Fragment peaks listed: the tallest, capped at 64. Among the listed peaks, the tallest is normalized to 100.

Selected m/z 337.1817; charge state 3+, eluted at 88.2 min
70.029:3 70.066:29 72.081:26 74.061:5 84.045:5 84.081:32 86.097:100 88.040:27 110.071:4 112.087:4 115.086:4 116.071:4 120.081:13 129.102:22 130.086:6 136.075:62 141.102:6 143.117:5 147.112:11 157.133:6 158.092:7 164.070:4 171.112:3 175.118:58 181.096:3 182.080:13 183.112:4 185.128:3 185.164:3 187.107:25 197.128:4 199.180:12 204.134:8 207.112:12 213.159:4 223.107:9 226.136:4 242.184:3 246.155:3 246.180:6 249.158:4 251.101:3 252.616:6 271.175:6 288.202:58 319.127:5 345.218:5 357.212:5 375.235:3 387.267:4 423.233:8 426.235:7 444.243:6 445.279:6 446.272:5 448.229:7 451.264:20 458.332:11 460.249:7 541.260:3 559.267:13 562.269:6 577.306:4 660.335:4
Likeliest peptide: KLDSDYLR
Est. probability: 99%
Not ruled out: -
Mods: none; Matched intensity: 54%; Precursor neutral mass: 1008.523 Da; Residues the ladder does not order: K1-L2
Explained peaks:
70.029 3 unknown
70.066 29 unknown
72.081 26 unknown
74.061 5 unknown
84.045 5 unknown
84.081 32 imm(K-17)
86.097 100 imm(L/I)
88.040 27 imm(D)
110.071 4 unknown
112.087 4 imm(R-17)
115.086 4 unknown
116.071 4 unknown
120.081 13 unknown
129.102 22 unknown
130.086 6 unknown
136.075 62 imm(Y)
141.102 6 unknown
143.117 5 unknown
147.112 11 unknown
157.133 6 unknown
158.092 7 y1-17
164.070 4 unknown
171.112 3 unknown
175.118 58 y1
181.096 3 unknown
182.080 13 unknown
183.112 4 unknown
185.128 3 unknown
185.164 3 unknown
187.107 25 unknown
197.128 4 unknown
199.180 12 unknown
204.134 8 unknown
207.112 12 unknown
213.159 4 unknown
223.107 9 unknown
226.136 4 y3^2+
242.184 3 b2
246.155 3 unknown
246.180 6 unknown
249.158 4 unknown
251.101 3 unknown
252.616 6 unknown
271.175 6 y2-17
288.202 58 y2
319.127 5 unknown
345.218 5 unknown
357.212 5 b3
375.235 3 unknown
387.267 4 unknown
423.233 8 unknown
426.235 7 b4-18
444.243 6 b4
445.279 6 unknown
446.272 5 unknown
448.229 7 unknown
451.264 20 y3
458.332 11 unknown
460.249 7 unknown
541.260 3 b5-18
559.267 13 b5
562.269 6 unknown
577.306 4 unknown
660.335 4 unknown

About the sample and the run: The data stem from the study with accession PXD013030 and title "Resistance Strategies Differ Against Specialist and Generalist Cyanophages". Experimental condition: organism: Synechococcus; treatment: cyanophage infection. Protein cleavage by trypsin. Acquisition details: instrument Q Exactive, fragmentation HCD.